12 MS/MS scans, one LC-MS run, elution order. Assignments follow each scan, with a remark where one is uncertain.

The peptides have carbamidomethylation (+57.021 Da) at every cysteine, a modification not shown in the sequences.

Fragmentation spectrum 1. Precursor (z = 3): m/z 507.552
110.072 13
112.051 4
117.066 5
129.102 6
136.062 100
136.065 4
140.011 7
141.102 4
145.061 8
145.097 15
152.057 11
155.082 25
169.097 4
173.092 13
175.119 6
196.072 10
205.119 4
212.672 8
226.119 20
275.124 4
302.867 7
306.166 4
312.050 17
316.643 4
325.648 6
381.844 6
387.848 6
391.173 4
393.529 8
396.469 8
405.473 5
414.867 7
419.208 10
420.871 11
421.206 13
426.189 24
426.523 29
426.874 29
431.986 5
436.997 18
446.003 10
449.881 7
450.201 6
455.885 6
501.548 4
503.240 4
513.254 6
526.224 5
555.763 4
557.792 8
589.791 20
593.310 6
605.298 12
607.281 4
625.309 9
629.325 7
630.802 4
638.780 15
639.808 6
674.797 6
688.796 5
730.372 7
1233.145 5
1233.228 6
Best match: GSS[Phospho]PSHSATSVHTSV
Match confidence: 0.90
Modifications: phosphorylation on S3; Share of listed intensity explained: 12%; From protein: Phosphatidylinositol-3-phosphate phosphatase MTMR1 (MTMR1, Q13613); Observed mass: 1519.634 Da
Peak labels: imm H (110.07); a2+ (117.07); b2+ (145.06); y2+ (205.12); y3+ (306.17); parent-H2O+++ (501.55); y10++ (513.25); y12++ (605.30); y6+ (629.33); y13-H3PO4++ (639.81); y13++ (688.80); y7+ (730.37)

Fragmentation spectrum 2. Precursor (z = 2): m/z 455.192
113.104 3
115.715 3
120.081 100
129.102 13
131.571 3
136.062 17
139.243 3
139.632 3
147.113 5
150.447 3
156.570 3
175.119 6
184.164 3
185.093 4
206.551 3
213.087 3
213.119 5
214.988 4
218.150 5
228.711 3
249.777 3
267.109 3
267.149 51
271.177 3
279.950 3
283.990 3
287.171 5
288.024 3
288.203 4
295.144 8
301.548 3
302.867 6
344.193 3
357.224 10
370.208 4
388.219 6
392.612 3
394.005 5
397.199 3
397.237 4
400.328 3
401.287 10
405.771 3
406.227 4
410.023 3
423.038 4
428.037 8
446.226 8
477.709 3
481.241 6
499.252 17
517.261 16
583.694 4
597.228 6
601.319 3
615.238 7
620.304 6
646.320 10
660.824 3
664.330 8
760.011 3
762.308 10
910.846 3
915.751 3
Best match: FFETS[Phospho]AK
Match confidence: 0.95
Modifications: phosphorylation on S5; Share of listed intensity explained: 50%; Observed mass: 908.369 Da
Peak labels: imm F (120.08); y1-H2O+ (129.10); y1+ (147.11); y2+ (218.15); a2+ (267.15); y3-H3PO4+ (287.17); b2+ (295.14); y4-H3PO4+ (388.22); y5-H3PO4+ (517.26); y5-H2O+ (597.23); y5+ (615.24); y6-H3PO4+ (664.33); y6+ (762.31)

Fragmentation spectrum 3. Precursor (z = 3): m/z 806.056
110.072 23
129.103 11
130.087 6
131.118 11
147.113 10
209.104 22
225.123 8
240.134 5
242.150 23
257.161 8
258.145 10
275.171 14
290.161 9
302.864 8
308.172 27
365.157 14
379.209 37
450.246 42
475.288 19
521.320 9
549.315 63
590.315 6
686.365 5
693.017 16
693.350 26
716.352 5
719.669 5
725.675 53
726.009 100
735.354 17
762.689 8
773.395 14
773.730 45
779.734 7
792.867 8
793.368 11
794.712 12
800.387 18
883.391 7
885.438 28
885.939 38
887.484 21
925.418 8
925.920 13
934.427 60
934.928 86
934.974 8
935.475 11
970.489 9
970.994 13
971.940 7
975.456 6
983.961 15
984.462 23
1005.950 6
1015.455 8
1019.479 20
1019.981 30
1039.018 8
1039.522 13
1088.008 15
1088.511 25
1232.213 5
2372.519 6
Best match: LQHAVPADDGTTRS[Phospho]PSIDSIQK
Match confidence: 0.80
Lower-ranked matches: LQHAVPADDGTT[Phospho]RSPSIDSIQK (prob. 0.10); LQHAVPADDGT[Phospho]TRSPSIDSIQK (prob. 0.10)
Localization is not certain.
From protein: Plakophilin-4 (PKP4, Q99569); Observed mass: 2415.146 Da
Peak labels for the leading candidate: imm H (110.07); y1-H2O+ (129.10); y1-NH3+ (130.09); y1+ (147.11); int(HA) (209.10); b2-NH3+ (225.12); b2+ (242.15); y2-H2O+ (257.16); y2-NH3+ (258.15); y2+ (275.17); int(HAV) (308.17); b3+ (379.21); b4+ (450.25); y4+ (475.29); a5+ (521.32); b5+ (549.32); y5+ (590.32); b14-H3PO4++ (716.35); y20+++ (725.68); y20+++ 13C (726.01); y13++ (735.35); parent-H3PO4+++ (773.40); y14++ (792.87); y14++ 13C (793.37); parent-NH3+++ (800.39); y17-H3PO4++ (885.44); y17-H3PO4++ 13C (885.94); y8+ (887.48); y17-H2O++ (925.42); y17-NH3++ (925.92); y17++ (934.43); y17++ 13C (934.93); y18-H3PO4++ (934.97); y18-H3PO4++ 13C (935.48); y19-H3PO4++ (970.49); y19-H3PO4++ 13C (970.99); y18-NH3++ (975.46); y18++ (983.96); y18++ 13C (984.46); b19-H2O++ (1005.95); y19++ (1019.48); y19++ 13C (1019.98); y20-H3PO4++ (1039.02); y20-H3PO4++ 13C (1039.52); y20++ (1088.01); b11-NH3+ (1088.51)

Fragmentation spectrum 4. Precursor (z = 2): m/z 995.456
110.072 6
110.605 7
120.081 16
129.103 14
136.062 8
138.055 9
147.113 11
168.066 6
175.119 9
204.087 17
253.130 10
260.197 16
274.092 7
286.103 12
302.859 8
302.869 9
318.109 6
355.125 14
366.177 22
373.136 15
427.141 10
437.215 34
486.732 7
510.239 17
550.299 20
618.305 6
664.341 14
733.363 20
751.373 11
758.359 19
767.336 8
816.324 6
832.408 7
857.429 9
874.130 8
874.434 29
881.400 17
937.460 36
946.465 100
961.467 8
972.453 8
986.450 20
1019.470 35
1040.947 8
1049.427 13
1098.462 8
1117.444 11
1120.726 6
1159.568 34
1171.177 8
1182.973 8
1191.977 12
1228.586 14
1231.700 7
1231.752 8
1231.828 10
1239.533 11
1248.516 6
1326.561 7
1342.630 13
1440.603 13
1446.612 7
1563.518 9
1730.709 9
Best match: LDHALNS[Phospho]PTSPCEEVIK
Match confidence: 0.45
Lower-ranked matches: LDHALNSPT[Phospho]SPCEEVIK (prob. 0.35); LDHALNSPTS[Phospho]PCEEVIK (prob. 0.20)
Localization is not certain.
From protein: Phytanoyl-CoA hydroxylase-interacting protein-like (PHYHIPL, Q96FC7); Observed mass: 1988.897 Da
Peak labels for the leading candidate: imm H (110.07); y1-H2O+ (129.10); y1+ (147.11); y2+ (260.20); b3+ (366.18); b4+ (437.22); b5+ (550.30); b6+ (664.34); b7-H3PO4+ (733.36); b14-H3PO4++ (767.34); b14++ (816.32); y15-H3PO4++ (832.41); y7+ (874.43); y15++ (881.40); parent-H3PO4++ (946.47); y8+ (961.47); parent-H2O++ (986.45); b10-H2O+ (1098.46); y10+ (1159.57); y11-H3PO4+ (1228.59); y11+ (1326.56); y12-H3PO4+ (1342.63); y12+ (1440.60); b15+ (1730.71)

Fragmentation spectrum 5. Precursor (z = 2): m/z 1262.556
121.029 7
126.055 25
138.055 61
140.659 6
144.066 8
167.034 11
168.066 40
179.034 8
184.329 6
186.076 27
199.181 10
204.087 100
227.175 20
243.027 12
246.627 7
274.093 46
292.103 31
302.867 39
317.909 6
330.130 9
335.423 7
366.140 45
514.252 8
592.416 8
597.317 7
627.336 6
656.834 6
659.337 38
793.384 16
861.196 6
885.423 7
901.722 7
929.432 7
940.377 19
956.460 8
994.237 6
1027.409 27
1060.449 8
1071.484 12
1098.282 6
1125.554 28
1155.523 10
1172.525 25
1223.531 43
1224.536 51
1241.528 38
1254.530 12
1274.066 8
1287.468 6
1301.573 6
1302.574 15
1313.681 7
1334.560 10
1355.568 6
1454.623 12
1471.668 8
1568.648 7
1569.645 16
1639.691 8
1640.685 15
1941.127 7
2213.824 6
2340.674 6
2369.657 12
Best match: IIVDDAEEADTEPVSGGS[Phospho]PSQAEK
Match confidence: 0.90
Modifications: phosphorylation on S18; Share of listed intensity explained: 32%; From protein: A-kinase anchor protein SPHKAP (SPHKAP, Q2M3C7); Observed mass: 2523.097 Da
Peak labels: a2+ (199.18); b2+ (227.18); int(VDD) (330.13); b6+ (627.34); y6+ (659.34); b8+ (885.42); y10-H3PO4+ (929.43); y9+ (940.38); b9+ (956.46); y10+ (1027.41); b10+ (1071.48); y12-H3PO4+ (1125.55); b11+ (1172.53); y12+ (1223.53); y12+ 13C (1224.54); b12+ (1301.57); y13-H2O+ (1334.56); y15+ (1568.65); y16+ (1639.69); y16+ 13C (1640.69)

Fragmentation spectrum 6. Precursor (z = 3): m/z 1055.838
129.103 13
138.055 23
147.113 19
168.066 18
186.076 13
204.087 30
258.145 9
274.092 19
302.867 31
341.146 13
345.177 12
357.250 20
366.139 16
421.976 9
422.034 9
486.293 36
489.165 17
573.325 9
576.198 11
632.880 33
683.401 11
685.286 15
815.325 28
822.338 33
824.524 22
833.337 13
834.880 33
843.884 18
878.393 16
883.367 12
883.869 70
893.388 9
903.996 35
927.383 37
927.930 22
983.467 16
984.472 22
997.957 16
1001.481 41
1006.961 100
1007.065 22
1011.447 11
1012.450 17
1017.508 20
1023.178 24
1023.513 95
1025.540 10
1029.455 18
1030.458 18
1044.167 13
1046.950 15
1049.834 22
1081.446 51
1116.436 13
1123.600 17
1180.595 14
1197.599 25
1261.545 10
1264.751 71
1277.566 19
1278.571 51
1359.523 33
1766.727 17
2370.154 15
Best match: VTNHEDGS[Phospho]PVNEPNETTPLTEPEKLPLK
Match confidence: 0.70
Lower-ranked matches: VT[Phospho]NHEDGSPVNEPNETTPLTEPEKLPLK (prob. 0.15)
Localization is not certain.
From protein: Neural cell adhesion molecule 2 (NCAM2, O15394); Observed mass: 3164.492 Da
Peak labels for the leading candidate: y1-H2O+ (129.10); y1+ (147.11); int(NEP) (341.15); y3+ (357.25); y11++ (632.88); y12++ (683.40); b8-H3PO4+ (822.34); y7+ (824.52); y16++ (904.00); parent-H3PO4+++ (1023.18); y18++ (1025.54); parent-H2O+++ (1049.83); b10+ (1116.44); y20++ (1123.60); b12-H3PO4+ (1261.55); y11+ (1264.75); b12+ (1359.52)

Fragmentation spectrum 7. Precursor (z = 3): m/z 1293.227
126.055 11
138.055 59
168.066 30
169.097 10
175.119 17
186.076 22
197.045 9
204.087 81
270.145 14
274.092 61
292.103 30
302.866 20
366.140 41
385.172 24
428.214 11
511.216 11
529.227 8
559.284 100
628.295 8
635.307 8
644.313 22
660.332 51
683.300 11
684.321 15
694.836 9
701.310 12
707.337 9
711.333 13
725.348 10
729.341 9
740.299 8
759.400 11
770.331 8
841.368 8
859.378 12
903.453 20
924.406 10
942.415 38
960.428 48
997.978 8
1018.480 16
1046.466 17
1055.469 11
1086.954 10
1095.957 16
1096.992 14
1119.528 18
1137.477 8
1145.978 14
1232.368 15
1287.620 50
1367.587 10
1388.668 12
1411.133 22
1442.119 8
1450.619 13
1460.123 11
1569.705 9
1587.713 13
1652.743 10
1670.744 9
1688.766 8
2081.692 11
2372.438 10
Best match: SATPATDGSATPATDGSVTPAT[Phospho]DGS[Phospho]ITPATDGSVTPATDR
Match confidence: 0.80
Lower-ranked matches: SATPATDGSATPATDGSVT[Phospho]PATDGS[Phospho]ITPATDGSVTPATDR (prob. 0.05)
Localization is not certain.
From protein: CaM kinase-like vesicle-associated protein (CAMKV, Q8NCB2); Observed mass: 3876.659 Da
Peak labels for the leading candidate: int(PA) (169.10); y1+ (175.12); int(ATP) (270.15); int(PATD) (385.17); b5+ (428.21); int(PATDGS) (529.23); y5+ (559.28); y13-H2O++ (635.31); y13++ (644.31); y6+ (660.33); b8-H2O+ (683.30); y14++ (694.84); b8+ (701.31); y7+ (759.40); b9-H2O+ (770.33); b10-H2O+ (841.37); b10+ (859.38); y9+ (903.45); b11-H2O+ (942.42); b11+ (960.43); y10+ (1018.48); y21-H3PO4++ (1046.47); y22-H3PO4++ (1096.99); y11+ (1119.53); y22++ (1145.98); y13+ (1287.62); y14+ (1388.67); y29-H2O++ (1450.62); b18-H2O+ (1569.71); b18+ (1587.71); b19-H2O+ (1670.74); b19+ (1688.77)

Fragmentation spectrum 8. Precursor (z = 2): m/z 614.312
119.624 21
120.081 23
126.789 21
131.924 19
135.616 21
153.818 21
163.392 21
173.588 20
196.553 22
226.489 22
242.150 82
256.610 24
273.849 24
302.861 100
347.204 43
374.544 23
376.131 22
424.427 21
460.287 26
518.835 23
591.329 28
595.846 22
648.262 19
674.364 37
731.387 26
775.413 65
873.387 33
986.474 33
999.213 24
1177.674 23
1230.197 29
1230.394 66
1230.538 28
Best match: GAILTT[Phospho]MLATR
Match confidence: 0.95
Modifications: phosphorylation on T6; Share of listed intensity explained: 33%; Observed mass: 1226.609 Da
Peak labels: b3+ (242.15); y3+ (347.20); y4+ (460.29); y5+ (591.33); y6-H3PO4+ (674.36); y7-H3PO4+ (775.41); y7+ (873.39); y8+ (986.47)

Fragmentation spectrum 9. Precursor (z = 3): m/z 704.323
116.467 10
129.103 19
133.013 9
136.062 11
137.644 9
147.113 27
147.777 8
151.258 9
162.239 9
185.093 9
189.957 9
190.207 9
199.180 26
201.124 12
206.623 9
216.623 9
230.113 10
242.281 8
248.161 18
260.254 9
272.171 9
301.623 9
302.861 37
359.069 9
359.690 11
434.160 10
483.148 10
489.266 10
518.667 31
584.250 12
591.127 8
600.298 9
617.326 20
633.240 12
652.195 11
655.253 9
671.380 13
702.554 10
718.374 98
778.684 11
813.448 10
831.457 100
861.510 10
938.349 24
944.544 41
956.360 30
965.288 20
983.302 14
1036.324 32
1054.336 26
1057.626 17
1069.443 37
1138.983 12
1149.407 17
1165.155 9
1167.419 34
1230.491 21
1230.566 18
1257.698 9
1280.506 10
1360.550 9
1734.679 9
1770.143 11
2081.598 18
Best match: SPS[Phospho]QGDEDSALILTQDNLK
Match confidence: 0.70
Lower-ranked matches: S[Phospho]PSQGDEDSALILTQDNLK (prob. 0.25)
Localization is not certain.
From protein: Phosphatidylinositol-3-phosphate phosphatase MTMR7 (MTMR7, Q9Y216); Observed mass: 2109.947 Da
Peak labels for the leading candidate: y1-H2O+ (129.10); y1+ (147.11); b2+ (185.09); int(TQ) (230.11); y6++ (359.69); y4+ (489.27); y5-NH3+ (600.30); y5+ (617.33); b6+ (652.20); y6+ (718.37); y7-H2O+ (813.45); y7+ (831.46); y8+ (944.54); b10-H3PO4+ (956.36); b9-H2O+ (965.29); b9+ (983.30); b10-H2O+ (1036.32); b10+ (1054.34); y9+ (1057.63); b11-H3PO4+ (1069.44); b11-H2O+ (1149.41); b11+ (1167.42); b12+ (1280.51)

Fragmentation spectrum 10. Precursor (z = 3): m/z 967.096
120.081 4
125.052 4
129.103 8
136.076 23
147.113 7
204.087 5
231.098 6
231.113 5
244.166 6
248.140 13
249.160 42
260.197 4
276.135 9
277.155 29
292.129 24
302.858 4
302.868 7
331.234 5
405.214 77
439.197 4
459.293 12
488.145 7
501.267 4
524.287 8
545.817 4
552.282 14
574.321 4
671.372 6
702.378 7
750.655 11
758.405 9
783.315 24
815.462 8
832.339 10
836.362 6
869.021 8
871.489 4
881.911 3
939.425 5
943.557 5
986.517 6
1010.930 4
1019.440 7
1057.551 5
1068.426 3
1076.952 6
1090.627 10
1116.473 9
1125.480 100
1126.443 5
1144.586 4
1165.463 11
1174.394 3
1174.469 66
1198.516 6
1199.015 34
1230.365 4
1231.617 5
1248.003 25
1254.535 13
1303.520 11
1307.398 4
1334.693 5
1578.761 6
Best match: KNFT[Phospho]FNDDFSPSSTSSADLSGLGAEPK
Match confidence: 0.45
Lower-ranked matches: KNFTFNDDFS[Phospho]PSSTSSADLSGLGAEPK (prob. 0.40)
Localization is not certain.
From protein: Neurabin-1 (PPP1R9A, Q9ULJ8); Observed mass: 2898.266 Da
Peak labels for the leading candidate: imm F (120.08); y1-H2O+ (129.10); y1+ (147.11); y2+ (244.17); y5+ (501.27); y7+ (671.37); y8+ (758.41); b6+ (832.34); y9+ (871.49); y10+ (986.52); y11+ (1057.55); y12+ (1144.59); b10-H3PO4+ (1198.52); y13+ (1231.62)

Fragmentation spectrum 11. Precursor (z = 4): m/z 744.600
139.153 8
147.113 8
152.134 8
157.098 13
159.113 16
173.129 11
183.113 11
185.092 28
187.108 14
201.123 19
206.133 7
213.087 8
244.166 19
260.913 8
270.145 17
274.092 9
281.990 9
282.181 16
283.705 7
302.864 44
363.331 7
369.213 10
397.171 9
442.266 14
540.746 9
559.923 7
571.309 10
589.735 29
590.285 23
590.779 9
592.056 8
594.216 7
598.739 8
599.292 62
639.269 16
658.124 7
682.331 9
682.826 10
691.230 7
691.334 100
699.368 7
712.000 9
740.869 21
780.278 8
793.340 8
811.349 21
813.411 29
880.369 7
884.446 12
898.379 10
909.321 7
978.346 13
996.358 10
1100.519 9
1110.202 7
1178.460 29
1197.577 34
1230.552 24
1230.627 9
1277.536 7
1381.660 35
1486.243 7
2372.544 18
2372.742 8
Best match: SLS[Phospho]PEDAESLSVLSVPSPDTANQEPTPK
Match confidence: 0.98
Modifications: phosphorylation on S3; Share of listed intensity explained: 67%; From protein: Microtubule-associated protein 1A (MAP1A, P78559); Observed mass: 2974.371 Da
Peak labels: y1+ (147.11); int(PS-CO) (157.10); int(SV-CO) (159.11); a2+ (173.13); b2-H2O+ (183.11); int(PS) (185.09); int(SV) (187.11); b2+ (201.12); int(PD) (213.09); y2+ (244.17); b3-H3PO4+ (270.15); int(PSPD) (397.17); y4+ (442.27); y5+ (571.31); y11-H2O++ (590.29); y11-NH3++ (590.78); b5+ (594.22); y11++ (599.29); y13-NH3++ (682.83); b6-H2O+ (691.23); y13++ (691.33); y6+ (699.37); y14++ (740.87); b7+ (780.28); b8-H3PO4+ (811.35); y7+ (813.41); y8+ (884.45); b9-H3PO4+ (898.38); b8+ (909.32); b9-H2O+ (978.35); b9+ (996.36); y10+ (1100.52); b11-H2O+ (1178.46); y11+ (1197.58); b12-H2O+ (1277.54); y13+ (1381.66)

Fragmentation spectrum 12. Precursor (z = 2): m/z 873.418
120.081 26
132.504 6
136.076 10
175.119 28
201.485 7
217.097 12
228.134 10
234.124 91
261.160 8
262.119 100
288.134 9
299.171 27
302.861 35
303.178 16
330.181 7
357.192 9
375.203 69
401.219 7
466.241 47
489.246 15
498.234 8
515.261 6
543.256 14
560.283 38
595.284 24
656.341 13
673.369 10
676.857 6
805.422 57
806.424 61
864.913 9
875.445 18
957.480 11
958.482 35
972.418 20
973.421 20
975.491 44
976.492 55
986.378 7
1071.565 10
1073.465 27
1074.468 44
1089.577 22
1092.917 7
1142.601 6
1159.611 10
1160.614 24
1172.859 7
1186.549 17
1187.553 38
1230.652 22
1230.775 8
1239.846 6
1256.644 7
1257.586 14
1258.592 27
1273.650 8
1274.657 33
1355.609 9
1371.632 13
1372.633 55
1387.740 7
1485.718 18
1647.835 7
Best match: NFLNALTS[Phospho]PIEYQR
Match confidence: 0.98
Modifications: phosphorylation on S8; Share of listed intensity explained: 54%; From protein: Triple functional domain protein (TRIO, O75962); Observed mass: 1744.821 Da
Peak labels: imm F (120.08); imm Y (136.08); y1+ (175.12); int(LN) (228.13); a2+ (234.12); int(FL) (261.16); b2+ (262.12); int(LNA) (299.17); y2+ (303.18); b3-H2O+ (357.19); b3+ (375.20); y3+ (466.24); b4+ (489.25); b5-NH3+ (543.26); b5+ (560.28); y4+ (595.28); b6-NH3+ (656.34); b6+ (673.37); y6+ (805.42); y7+ (972.42); y7+ 13C (973.42); y8-H3PO4+ (975.49); y8+ (1073.47); y10-H3PO4+ (1159.61); y9+ (1186.55); y10+ (1257.59); y11-H3PO4+ (1273.65); y11+ (1371.63)

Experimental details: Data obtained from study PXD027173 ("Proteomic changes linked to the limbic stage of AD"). Sample organism: Homo sapiens. Postmortem brain regions affected in the limbic stage of Alzheimer's disease (Braak III-IV) were compared with control brains by global proteomics, acetylation stoichiometry and phosphoproteomics. The regions are total hippocampus, CA1, entorhinal cortex and perirhinal cortex. Only 7 runs are deposited here, all from Alzheimer's disease tissue, mostly phosphoproteome runs. Sample conditions: material: brain tissue, entorhinal cortex; clinical group: Alzheimer's disease (Braak stage III-IV); extract: Fe(III)-IMAC phosphopeptide enrichment. Digestion was done with trypsin. Fragmentation by HCD; spectra measured on Q Exactive HF.